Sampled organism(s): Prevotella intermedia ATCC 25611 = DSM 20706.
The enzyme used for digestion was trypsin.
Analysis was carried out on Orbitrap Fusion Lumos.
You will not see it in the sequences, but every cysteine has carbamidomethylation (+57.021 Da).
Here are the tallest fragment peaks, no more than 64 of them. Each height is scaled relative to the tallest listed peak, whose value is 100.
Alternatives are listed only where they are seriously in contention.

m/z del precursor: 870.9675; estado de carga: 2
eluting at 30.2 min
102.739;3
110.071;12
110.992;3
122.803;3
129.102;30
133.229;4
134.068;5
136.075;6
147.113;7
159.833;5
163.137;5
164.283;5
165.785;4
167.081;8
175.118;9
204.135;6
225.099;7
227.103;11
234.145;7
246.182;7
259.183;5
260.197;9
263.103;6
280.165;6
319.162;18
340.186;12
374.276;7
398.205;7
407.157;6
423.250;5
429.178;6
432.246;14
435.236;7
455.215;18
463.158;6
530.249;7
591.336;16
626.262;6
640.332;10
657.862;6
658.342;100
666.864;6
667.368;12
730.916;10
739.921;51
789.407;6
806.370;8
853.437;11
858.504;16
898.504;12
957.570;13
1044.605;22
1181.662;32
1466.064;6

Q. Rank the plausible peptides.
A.
- FDPSIHSVALNGEKVK (0.99)

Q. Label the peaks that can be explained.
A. 110.07 immonium H; 129.10 y1-H2O; 147.11 y1; 246.18 y2; 263.10 b2; 374.28 y3; 429.18 b4-H2O; 435.24 int(PSIH); 591.34 y11++; 730.92 y14-H2O++; 739.92 y14++; 789.41 b15-NH3++; 858.50 y8; 957.57 y9; 1044.61 y10; 1181.66 y11